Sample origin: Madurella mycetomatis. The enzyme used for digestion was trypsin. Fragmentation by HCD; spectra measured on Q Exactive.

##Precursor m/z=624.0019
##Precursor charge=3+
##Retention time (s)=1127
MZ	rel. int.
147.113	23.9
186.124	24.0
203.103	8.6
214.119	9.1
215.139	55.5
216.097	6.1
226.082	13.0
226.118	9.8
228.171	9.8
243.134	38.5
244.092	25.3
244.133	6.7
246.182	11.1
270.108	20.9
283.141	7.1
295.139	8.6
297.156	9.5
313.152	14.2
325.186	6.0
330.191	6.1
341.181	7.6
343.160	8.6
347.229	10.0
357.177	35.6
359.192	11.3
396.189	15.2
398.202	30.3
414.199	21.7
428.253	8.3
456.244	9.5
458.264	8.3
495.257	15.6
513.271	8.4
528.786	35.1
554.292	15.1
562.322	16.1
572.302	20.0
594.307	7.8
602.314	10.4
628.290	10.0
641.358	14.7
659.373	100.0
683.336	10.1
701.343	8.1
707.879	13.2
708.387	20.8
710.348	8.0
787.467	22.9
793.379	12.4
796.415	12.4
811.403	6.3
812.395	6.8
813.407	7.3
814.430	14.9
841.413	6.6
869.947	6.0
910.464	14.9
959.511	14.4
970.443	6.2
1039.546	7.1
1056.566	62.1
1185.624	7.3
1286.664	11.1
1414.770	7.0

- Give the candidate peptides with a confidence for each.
  - IENVKTEPGDKPSQTVK	0.99

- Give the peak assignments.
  {"y6": 659.373, "y10": 1056.566, "a2": 215.139, "b2": 243.134, "b3": 357.177, "y10²⁺": 528.786, "internal PGDK": 398.202, "internal EN": 244.092, "internal NV-CO": 186.124, "y1": 147.113, "y7": 787.467, "internal PSQT": 414.199, "internal PGD": 270.108, "y5": 562.322, "internal PGDKP": 495.257, "b7": 814.430, "y6-H2O": 641.358, "y9": 959.511, "internal PSQ": 313.152, "y13²⁺": 707.879, "internal EN-H2O": 226.082, "b7-H2O": 796.415, "internal KTE": 359.192, "y12": 1286.664, "y2": 246.182, "y3": 347.229, "y2-H2O": 228.171, "b4": 456.244, "internal NV": 214.119, "internal PSQ-H2O": 295.139, "internal ENV": 343.160, "internal PSQTV": 513.271, "a4": 428.253, "y4-NH3": 458.264, "internal DKP": 341.181, "y11": 1185.624, "y10-NH3": 1039.546, "y13": 1414.770, "y6²⁺": 330.191, "internal SQ": 216.097, "y16-H2O²⁺": 869.947}

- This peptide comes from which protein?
  Peptidyl-prolyl cis-trans isomerase (MMYC01_205749, A0A175W0I4), residues 174 to 190.

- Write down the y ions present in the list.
  y1, y2, y3, y5, y6, y7, y9, y10, y11, y12 and y13.